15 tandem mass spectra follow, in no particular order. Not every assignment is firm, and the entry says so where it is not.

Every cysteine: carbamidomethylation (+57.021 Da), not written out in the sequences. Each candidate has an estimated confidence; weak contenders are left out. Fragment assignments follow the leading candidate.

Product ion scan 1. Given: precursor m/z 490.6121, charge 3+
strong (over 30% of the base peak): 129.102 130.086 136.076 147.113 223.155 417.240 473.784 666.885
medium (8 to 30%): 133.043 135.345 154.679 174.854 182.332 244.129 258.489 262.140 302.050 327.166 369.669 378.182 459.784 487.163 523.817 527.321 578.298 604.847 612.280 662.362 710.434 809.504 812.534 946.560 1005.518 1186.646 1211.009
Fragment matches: y1-H2O at 129.10, y1-NH3 at 130.09, Imm-Y at 136.08, y1 at 147.11, a2 at 223.16, y2-H2O at 244.13, y2 at 262.14, b7++ at 417.24, b8++ at 473.78, b10++ at 604.85, b11++ at 662.36, y11++ at 666.89, b8 at 946.56
Peptide matches:
1. HINRAIQLVYDK - fairly confident
Molecular formula: C66H108N20O18; Neutral mass: 1468.814 Da

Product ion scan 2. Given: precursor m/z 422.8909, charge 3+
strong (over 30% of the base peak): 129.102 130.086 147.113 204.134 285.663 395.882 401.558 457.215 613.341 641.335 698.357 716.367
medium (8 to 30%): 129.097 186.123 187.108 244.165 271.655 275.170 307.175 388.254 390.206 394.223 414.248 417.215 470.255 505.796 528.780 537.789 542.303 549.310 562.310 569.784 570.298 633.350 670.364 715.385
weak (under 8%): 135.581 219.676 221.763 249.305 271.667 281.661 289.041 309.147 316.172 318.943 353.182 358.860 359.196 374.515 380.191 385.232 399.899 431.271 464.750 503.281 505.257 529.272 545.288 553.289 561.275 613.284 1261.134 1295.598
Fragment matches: y1-H2O at 129.10, y1-NH3 at 130.09, y1 at 147.11, y2 at 275.17, y4++ at 281.66, b5-NH3++ at 309.15, b6++ at 353.18, y9+++ at 380.19, p-CH4SO+++ at 401.56, y3-NH3 at 414.25, p-NH3+++ at 417.22, y3 at 431.27, b4-NH3 at 470.26, y9-CH4SO++ at 537.79, y4-NH3 at 545.29, y9-NH3++ at 561.28, y4 at 562.31, y9++ at 569.78, y5 at 633.35
Peptide matches:
1. KRMAM[+15.9949]AMRQK - leaning
2. KRM[+15.9949]AMAMRQK - doubtful
Neutral mass: 1265.651 Da

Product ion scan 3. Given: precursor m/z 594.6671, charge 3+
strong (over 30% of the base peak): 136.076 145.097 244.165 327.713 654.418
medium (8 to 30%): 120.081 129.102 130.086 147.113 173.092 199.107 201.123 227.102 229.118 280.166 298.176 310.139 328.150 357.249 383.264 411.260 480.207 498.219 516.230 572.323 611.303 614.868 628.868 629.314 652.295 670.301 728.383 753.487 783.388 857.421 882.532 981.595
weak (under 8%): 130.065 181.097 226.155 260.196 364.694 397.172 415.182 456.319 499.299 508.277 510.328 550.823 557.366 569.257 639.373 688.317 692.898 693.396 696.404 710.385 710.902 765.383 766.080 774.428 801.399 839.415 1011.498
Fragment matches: y1-H2O at 129.10, y1-NH3 at 130.09, a2 at 145.10, y1 at 147.11, b2 at 173.09, int(PT-H2O) at 181.10, int(PT) at 199.11, int(TV) at 201.12, y2-H2O at 226.16, int(PE) at 227.10, int(VE) at 229.12, y2 at 244.17, int(VPT-H2O) at 280.17, int(VPT) at 298.18, int(PET-H2O) at 310.14, y6++ at 327.71, int(PET) at 328.15, y3 at 357.25, int(PTVL) at 411.26, int(PETS) at 415.18, y4 at 456.32, int(PETST) at 516.23, y5 at 557.37, b6-H2O at 569.26, int(PETSTI) at 629.31, y6 at 654.42, b7-H2O at 670.30, b7 at 688.32, y7 at 753.49, b8-H2O at 783.39, b8 at 801.40, y8 at 882.53, y9 at 981.60, b10-H2O at 1011.50
Peptide matches:
1. TAPETSTIVEVPTVLPK - confident
Molecular formula: C80H136N18O27; Neutral mass: 1780.979 Da

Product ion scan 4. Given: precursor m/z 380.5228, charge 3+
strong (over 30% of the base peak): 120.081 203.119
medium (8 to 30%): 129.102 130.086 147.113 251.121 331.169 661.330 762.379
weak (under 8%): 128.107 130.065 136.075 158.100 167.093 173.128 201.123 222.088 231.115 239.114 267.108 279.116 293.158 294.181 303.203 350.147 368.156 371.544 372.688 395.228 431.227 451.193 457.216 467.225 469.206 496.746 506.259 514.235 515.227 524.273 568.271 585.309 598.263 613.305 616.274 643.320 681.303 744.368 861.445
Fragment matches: Imm-F at 120.08, y1-H2O at 129.10, y1-NH3 at 130.09, y1 at 147.11, int(VT-CO) at 173.13, int(VT) at 201.12, int(MV) at 231.12, int(TH) at 239.11, a2 at 251.12, int(HE) at 267.11, b2 at 279.12, y2 at 294.18, y5++ at 331.17, int(THE-H2O) at 350.15, int(THE) at 368.16, y6-H2O++ at 372.69, y3 at 395.23, y7++ at 431.23, int(VTHE) at 467.23, int(THET) at 469.21, y8++ at 496.75, y4-H2O at 506.26, int(HETF) at 515.23, y4 at 524.27, y5-H2O at 643.32, y5 at 661.33, y6-H2O at 744.37, y6 at 762.38, y7 at 861.45
Peptide matches:
1. FMVTHETFK - confident
Molecular formula: C53H78N12O14S; Neutral mass: 1138.547 Da

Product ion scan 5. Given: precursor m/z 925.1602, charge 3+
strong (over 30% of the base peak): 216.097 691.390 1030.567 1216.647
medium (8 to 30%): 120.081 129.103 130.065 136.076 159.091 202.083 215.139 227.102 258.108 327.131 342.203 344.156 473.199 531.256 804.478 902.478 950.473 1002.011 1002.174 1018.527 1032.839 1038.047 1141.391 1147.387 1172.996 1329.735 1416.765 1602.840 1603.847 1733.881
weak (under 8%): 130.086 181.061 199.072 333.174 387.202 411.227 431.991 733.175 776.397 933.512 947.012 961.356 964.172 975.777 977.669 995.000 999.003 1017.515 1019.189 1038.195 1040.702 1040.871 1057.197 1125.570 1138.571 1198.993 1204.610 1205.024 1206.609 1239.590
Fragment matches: y1-H2O at 129.10, y1-NH3 at 130.09, Imm-Y at 136.08, Imm-W at 159.09, b2-NH3 at 199.07, b2 at 216.10, int(PE) at 227.10, int(QE) at 258.11, b3-NH3 at 327.13, int(LLD) at 342.20, b3 at 344.16, int(WSI) at 387.20, int(ELPA) at 411.23, b4 at 473.20, y6 at 691.39, y7 at 804.48, y8 at 933.51, y9 at 1030.57, y17++ at 1038.05, y10 at 1216.65, y11 at 1329.74, y12 at 1416.77, y13 at 1602.84, y13 M+1 at 1603.85, y14 at 1733.88
Peptide matches:
1. SQQELLLDLMWSIWPELPAYGRK - fairly confident
Molecular formula: C129H197N31O35S; Neutral mass: 2772.459 Da

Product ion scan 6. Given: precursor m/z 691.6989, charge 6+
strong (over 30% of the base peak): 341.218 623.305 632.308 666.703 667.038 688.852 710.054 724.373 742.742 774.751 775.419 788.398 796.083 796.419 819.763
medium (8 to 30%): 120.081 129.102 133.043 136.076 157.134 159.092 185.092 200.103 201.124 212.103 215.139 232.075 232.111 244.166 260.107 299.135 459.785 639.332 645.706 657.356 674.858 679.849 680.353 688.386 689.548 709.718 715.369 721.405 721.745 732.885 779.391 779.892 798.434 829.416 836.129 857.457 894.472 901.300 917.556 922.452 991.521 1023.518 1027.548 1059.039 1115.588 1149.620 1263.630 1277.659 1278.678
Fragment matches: y1-H2O at 129.10, Imm-C(cam) at 133.04, Imm-W at 159.09, b2 at 185.09, int(AQ) at 200.10, int(SL) at 201.12, int(PN) at 212.10, int(LT) at 215.14, int(AC) at 232.08, int(CV-CO) at 232.11, y2 at 244.17, int(CV) at 260.11, b3 at 299.14, y3 at 341.22, b12-H2O++ at 623.31, b12++ at 632.31, y17+++ at 666.70, y17+++ M+1 at 667.04, b13-H2O++ at 679.85, b13-H2O++ M+1 at 680.35, b13++ at 688.85, y18+++ at 709.72, y18+++ M+1 at 710.05, b14-H2O++ at 715.37, b14++ at 724.37, y19+++ at 742.74, b15-H2O++ at 779.39, b15-NH3++ at 779.89, b15++ at 788.40, y20+++ at 796.08, y20+++ M+1 at 796.42, y21+++ at 819.76, b8-NH3 at 829.42, y22+++ at 857.46
Peptide matches:
1. SPNPSLLHLCGSLAQLACVEPVRLQAWLTRM[+15.9949]TTSPPK - fairly confident
Molecular formula: C181H298N52O53S3; Neutral mass: 4144.150 Da

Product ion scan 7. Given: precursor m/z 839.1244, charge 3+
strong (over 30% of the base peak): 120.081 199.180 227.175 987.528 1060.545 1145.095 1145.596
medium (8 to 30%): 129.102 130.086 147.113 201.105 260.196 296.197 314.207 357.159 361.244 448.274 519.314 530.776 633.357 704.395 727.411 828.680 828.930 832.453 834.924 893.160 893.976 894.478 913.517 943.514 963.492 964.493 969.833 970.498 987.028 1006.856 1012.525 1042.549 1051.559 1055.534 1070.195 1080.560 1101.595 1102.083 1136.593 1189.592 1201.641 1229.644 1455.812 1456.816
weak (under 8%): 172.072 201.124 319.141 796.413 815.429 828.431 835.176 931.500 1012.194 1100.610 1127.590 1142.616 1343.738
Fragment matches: y1-H2O at 129.10, y1-NH3 at 130.09, y1 at 147.11, a2 at 199.18, int(LS) at 201.12, b2 at 227.18, y2 at 260.20, b3-H2O at 296.20, b3 at 314.21, int(PMQ) at 357.16, y3 at 361.24, y4 at 448.27, y5 at 519.31, y10++ at 530.78, y6 at 633.36, y7 at 704.40, y8-NH3 at 815.43, y8 at 832.45, y17++ at 893.98, y17++ M+1 at 894.48, y18++ at 943.51, y9 at 963.49, y19++ at 987.03, y19++ M+1 at 987.53, y10 at 1060.55, b11 at 1100.61, y22-NH3++ at 1136.59, y22++ at 1145.10, y22++ M+1 at 1145.60, y11 at 1189.59, y23++ at 1201.64, b14 at 1455.81, b14 M+1 at 1456.82
Peptide matches:
1. ILSTQSVGARSLLEPMQANASTIK - confident
Molecular formula: C107H187N31O36S; Neutral mass: 2514.351 Da

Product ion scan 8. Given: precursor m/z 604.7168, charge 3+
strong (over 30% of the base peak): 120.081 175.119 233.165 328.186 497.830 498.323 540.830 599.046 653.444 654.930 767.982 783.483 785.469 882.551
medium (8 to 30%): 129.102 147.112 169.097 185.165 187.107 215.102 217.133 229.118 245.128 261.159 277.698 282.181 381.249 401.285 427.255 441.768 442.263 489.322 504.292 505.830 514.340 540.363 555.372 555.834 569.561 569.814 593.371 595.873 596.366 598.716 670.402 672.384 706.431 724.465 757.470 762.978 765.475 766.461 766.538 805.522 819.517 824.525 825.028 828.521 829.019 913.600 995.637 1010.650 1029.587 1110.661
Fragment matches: Imm-F at 120.08, int(PA) at 169.10, y1 at 175.12, int(PF-CO) at 217.13, a2 at 233.17, int(PF) at 245.13, b2 at 261.16, int(PAL) at 282.18, b6-NH3++ at 328.19, y3 at 401.29, b8++ at 441.77, b4 at 504.29, y8-NH3++ at 505.83, y8++ at 514.34, y4-NH3 at 540.36, p-H2O+++ at 598.72, p-NH3+++ at 599.05, y5-NH3 at 653.44, y11++ at 654.93, b6 at 672.38, b12++ at 706.43, y12-NH3++ at 724.47, a7 at 757.47, b13++ at 762.98, y6-NH3 at 766.54, y13-NH3++ at 767.98, b7 at 785.47, b14++ at 819.52, y14-NH3++ at 824.53, y14-NH3++ M+1 at 825.03, y7-NH3 at 913.60, y8-NH3 at 1010.65, b9 at 1029.59
Peptide matches:
1. FLSRPALPFILRLLR - confident
Molecular formula: C88H146N24O17; Neutral mass: 1811.129 Da

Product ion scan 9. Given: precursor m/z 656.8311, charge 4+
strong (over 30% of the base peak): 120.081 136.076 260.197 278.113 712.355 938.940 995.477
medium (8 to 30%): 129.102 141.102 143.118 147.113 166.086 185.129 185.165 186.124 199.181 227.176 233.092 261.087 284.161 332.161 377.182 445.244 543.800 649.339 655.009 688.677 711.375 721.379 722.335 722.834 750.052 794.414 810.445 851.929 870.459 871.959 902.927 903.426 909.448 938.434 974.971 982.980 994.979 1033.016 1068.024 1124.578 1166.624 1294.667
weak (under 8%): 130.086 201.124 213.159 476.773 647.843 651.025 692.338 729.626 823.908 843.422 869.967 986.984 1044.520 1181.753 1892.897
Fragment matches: Imm-F at 120.08, y1-H2O at 129.10, y1-NH3 at 130.09, Imm-Y at 136.08, y1 at 147.11, int(IA) at 185.13, int(VI-CO) at 185.17, int(VI) at 213.16, y2 at 260.20, b2-NH3 at 261.09, b2 at 278.11, b3 at 377.18, y16+++ at 688.68, y17+++ at 712.36, y18+++ at 750.05, y12++ at 794.41, y13-NH3++ at 843.42, y13++ at 851.93, y14++ at 909.45, y15++ at 982.98, y17++ at 1068.02, y18++ at 1124.58
Peptide matches:
1. YNVIAVFDDRPCVVRMWQDLK - confident
Molecular formula: C118H182N32O32S2; Neutral mass: 2623.295 Da

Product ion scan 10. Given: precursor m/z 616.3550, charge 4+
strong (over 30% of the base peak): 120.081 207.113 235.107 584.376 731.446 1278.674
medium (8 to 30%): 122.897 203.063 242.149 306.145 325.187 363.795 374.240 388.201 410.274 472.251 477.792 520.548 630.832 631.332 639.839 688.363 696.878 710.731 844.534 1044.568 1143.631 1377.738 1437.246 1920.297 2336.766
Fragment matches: Imm-F at 120.08, a2 at 207.11, b2 at 235.11, int(LQ) at 242.15, b3 at 306.15, int(PIN) at 325.19, y3 at 374.24, y5 at 584.38, b12-H2O++ at 630.83, b12-H2O++ M+1 at 631.33, b12++ at 639.84, y6 at 731.45, y7 at 844.53, b12 at 1278.67, b13 at 1377.74
Peptide matches:
1. SFAATISRTTLEVLQLFPINIK - fairly confident
Molecular formula: C114H188N28O32; Neutral mass: 2461.391 Da

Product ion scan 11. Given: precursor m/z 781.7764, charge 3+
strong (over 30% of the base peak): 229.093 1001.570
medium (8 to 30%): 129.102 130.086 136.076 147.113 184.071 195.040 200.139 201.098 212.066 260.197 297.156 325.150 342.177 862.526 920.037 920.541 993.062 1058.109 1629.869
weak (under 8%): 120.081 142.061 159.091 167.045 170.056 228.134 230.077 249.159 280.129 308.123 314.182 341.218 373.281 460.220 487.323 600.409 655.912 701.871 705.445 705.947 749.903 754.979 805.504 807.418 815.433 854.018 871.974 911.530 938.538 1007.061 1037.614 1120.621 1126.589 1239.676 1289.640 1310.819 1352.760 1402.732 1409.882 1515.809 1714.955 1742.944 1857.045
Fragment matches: y1-H2O at 129.10, y1-NH3 at 130.09, Imm-Y at 136.08, y1 at 147.11, int(NI-CO) at 200.14, a2 at 201.10, b2-NH3 at 212.07, int(NI) at 228.13, b2 at 229.09, int(DN) at 230.08, y2 at 260.20, a3 at 314.18, b3-NH3 at 325.15, int(LLN) at 341.22, b3 at 342.18, y3 at 373.28, y4 at 487.32, y5 at 600.41, y11++ at 655.91, y12++ at 705.45, y12++ M+1 at 705.95, y13++ at 754.98, y14++ at 805.50, y15-NH3++ at 854.02, y15++ at 862.53, y16-NH3++ at 911.53, y16++ at 920.04, y16++ M+1 at 920.54, y17-NH3++ at 993.06, y17++ at 1001.57, y18++ at 1058.11, y11 at 1310.82, y12 at 1409.88
Peptide matches:
1. NNIYDNTVVLNRDVLLNILK - confident
Molecular formula: C104H175N29O32; Neutral mass: 2342.307 Da

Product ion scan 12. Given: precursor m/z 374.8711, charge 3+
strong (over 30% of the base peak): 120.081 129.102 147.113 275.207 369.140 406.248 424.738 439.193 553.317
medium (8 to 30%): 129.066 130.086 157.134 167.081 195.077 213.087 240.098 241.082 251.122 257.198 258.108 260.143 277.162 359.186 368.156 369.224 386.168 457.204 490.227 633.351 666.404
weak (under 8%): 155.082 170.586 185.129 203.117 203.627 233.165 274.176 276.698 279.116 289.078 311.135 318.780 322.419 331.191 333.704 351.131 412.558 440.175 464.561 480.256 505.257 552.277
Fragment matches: Imm-F at 120.08, y1-H2O at 129.10, y1-NH3 at 130.09, y1 at 147.11, int(AL-CO) at 157.13, int(AL) at 185.13, y3++ at 203.63, b2-H2O at 240.10, b2-NH3 at 241.08, int(FM-CO) at 251.12, y2-H2O at 257.20, b2 at 258.11, int(MK) at 260.14, y2 at 275.21, y4++ at 277.16, int(FM) at 279.12, y5++ at 333.70, b3-H2O at 368.16, b3-NH3 at 369.14, y6++ at 369.22, b3 at 386.17, y3 at 406.25, y7-NH3++ at 424.74, b4-H2O at 439.19, b4-NH3 at 440.18, b4 at 457.20, b5-H2O at 552.28, y4 at 553.32, y5 at 666.40
Peptide matches:
1. QEQALFMKK - confident
Molecular formula: C50H83N13O14S; Neutral mass: 1121.591 Da

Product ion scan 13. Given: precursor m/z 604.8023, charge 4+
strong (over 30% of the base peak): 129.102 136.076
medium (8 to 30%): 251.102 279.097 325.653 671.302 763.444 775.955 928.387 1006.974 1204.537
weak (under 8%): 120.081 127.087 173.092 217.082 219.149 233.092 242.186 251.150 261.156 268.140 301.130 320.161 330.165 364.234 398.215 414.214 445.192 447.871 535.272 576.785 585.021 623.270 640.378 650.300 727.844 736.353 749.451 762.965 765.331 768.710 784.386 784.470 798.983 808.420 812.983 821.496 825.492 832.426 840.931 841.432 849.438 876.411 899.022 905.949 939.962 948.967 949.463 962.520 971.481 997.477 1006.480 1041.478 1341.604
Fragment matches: y1-H2O at 129.10, Imm-Y at 136.08, b2 at 242.19, y2 at 261.16, y4++ at 268.14, y5++ at 325.65, int(SEL) at 330.17, int(LLH) at 364.23, y3 at 398.22, int(LHY) at 414.21, int(DSEL) at 445.19, y10+++ at 447.87, y4 at 535.27, y5 at 650.30, y10++ at 671.30, y11++ at 727.84, b6 at 736.35, y6 at 765.33, y12++ at 784.39, y13++ at 840.93, y13++ M+1 at 841.43, b7 at 849.44, y7 at 928.39, y15-H2O++ at 939.96, y15++ at 948.97, y15++ M+1 at 949.46, b8 at 962.52, y16-H2O++ at 997.48, y16++ at 1006.48, y16++ M+1 at 1006.97, y8 at 1041.48, y9 at 1204.54, y10 at 1341.60
Peptide matches:
1. IKYDSELLLHYLYDDHHNK - confident
Molecular formula: C111H162N28O33; Neutral mass: 2415.180 Da

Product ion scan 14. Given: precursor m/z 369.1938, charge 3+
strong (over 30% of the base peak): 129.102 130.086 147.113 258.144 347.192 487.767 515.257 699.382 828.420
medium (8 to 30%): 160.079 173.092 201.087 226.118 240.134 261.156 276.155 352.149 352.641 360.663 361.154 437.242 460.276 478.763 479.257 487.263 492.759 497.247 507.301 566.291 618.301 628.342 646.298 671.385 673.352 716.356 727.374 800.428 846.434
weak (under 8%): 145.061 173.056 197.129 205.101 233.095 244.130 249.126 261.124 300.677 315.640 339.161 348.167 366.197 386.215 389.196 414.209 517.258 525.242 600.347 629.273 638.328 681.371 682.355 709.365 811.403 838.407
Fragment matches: y1-H2O at 129.10, y1-NH3 at 130.09, y1 at 147.11, int(AE-CO) at 173.09, int(AE) at 201.09, a2 at 205.10, b2 at 233.10, y2-H2O at 258.14, y2 at 276.16, y3 at 347.19, int(TRQ) at 386.22, b3 at 389.20, int(RQE) at 414.21, y7++ at 437.24, y4 at 460.28, y8-H2O++ at 478.76, y8-NH3++ at 479.26, y8++ at 487.77, int(TRQE) at 515.26, b4 at 517.26, a5 at 618.30, b5-NH3 at 629.27, b5 at 646.30
Peptide matches:
1. MTRQEIAEK - confident
Molecular formula: C45H80N14O16S; Neutral mass: 1104.560 Da

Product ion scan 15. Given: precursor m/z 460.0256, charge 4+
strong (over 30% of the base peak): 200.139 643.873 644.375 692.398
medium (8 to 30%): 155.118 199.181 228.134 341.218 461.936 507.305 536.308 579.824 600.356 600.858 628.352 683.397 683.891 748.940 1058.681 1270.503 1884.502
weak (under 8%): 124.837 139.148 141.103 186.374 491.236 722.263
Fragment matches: a2 at 200.14, b2 at 228.13, b3 at 341.22, y11+++ at 461.94, y7++ at 507.31, y9++ at 600.36, y9++ M+1 at 600.86, y10++ at 643.87, y10++ M+1 at 644.38, y11-H2O++ at 683.40, y11-NH3++ at 683.89, y11++ at 692.40, y12++ at 748.94
Peptide matches:
1. NILLPSSVFRLFRFK - fairly confident
Molecular formula: C89H141N23O19; Neutral mass: 1836.073 Da

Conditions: Proteolysis was carried out with trypsin. Fragmentation by HCD; spectra measured on Orbitrap Exploris 480.